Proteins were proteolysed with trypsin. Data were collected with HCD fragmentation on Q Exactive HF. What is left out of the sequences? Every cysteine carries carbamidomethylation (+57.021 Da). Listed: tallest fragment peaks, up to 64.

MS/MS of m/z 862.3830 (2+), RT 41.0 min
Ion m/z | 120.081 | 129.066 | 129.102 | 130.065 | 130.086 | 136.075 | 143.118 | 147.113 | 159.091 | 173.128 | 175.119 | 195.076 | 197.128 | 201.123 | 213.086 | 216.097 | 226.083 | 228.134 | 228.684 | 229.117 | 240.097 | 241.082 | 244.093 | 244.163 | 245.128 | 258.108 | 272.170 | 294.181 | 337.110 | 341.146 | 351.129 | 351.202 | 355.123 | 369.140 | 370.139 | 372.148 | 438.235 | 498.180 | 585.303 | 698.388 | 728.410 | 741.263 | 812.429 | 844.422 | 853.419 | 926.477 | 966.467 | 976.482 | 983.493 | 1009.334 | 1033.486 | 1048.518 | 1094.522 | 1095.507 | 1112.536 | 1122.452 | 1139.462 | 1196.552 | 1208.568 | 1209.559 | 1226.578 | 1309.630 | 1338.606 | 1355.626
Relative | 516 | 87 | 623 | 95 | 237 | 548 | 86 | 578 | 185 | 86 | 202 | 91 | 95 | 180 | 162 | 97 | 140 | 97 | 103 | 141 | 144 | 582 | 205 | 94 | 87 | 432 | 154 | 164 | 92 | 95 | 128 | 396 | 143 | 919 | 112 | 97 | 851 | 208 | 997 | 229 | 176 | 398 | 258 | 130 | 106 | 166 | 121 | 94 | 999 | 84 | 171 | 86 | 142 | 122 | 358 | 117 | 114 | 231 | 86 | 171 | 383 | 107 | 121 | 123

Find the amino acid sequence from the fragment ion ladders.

The precursor is at m/z 862.3830, its charge is 2+, and its neutral mass is 1722.751 Da.

y series (read from the C-terminus; start 19.018, water plus a proton):
y1 147.113: +128.095 = K
y2 294.181: +147.068 = F
y3 351.202: +57.021 = G
y4 438.235: +87.033 = S
y5 585.303: +147.068 = F
y6 698.388: +113.085 = L/I
y7 812.429: +114.041 = N
y8 926.477: +114.048 = N
y9 983.493: +57.016 = G
y10 1112.536: +129.043 = E
y11 1226.578: +114.042 = N
y12 1355.626: +129.048 = E
Remaining mass between the last y ion and MH+: 368.13 = an open gap

With a proton (1.007) as the starting point, the b ladder from the N-terminus reads:
b(n) 241.082: +240.075 = an open gap
b(n) 369.140: +128.058 = Q
b(n) 498.180: +129.040 = E
b(n) 741.263: +243.083 = tentatively D + Q, or E + N, or G + W, order unknown
b(n) 1139.462: +398.199 = an open gap

That gives [gap 240.075]QENEGNNLFSGFK; these steps do not settle the rest. Read L as L or I.

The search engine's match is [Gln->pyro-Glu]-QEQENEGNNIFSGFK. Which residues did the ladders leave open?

240.075 Da is [Gln->pyro-Glu]-QE, whose residues add up to 240.075.
Total: 1722.749 Da calculated, 1722.751 Da from the precursor.

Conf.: very high
Marked peaks: 120.081 [Imm-F], 129.102 [y(1)-H2O], 130.086 [y(1)-NH3], 147.113 [y(1)], 213.086 [a(2)], 216.097 [EN-CO internal], 226.083 [EN-H2O internal], 228.134 [NI internal], 240.097 [EQ-H2O internal], 241.082 [b(2)], 244.093 [EN internal], 258.108 [EQ internal], 294.181 [y(2)], 341.146 [a(3)], 351.129 [b(3)-H2O], 351.202 [y(3)], 369.140 [b(3)], 372.148 [QEN internal], 438.235 [y(4)], 498.180 [b(4)], 585.303 [y(5)], 698.388 [y(6)], 741.263 [b(6)], 812.429 [y(7)], 926.477 [y(8)], 966.467 [y(9)-NH3], 983.493 [y(9)], 1094.522 [y(10)-H2O], 1095.507 [y(10)-NH3], 1112.536 [y(10)], 1139.462 [b(10)], 1208.568 [y(11)-H2O], 1209.559 [y(11)-NH3], 1226.578 [y(11)], 1338.606 [y(12)-NH3], 1355.626 [y(12)]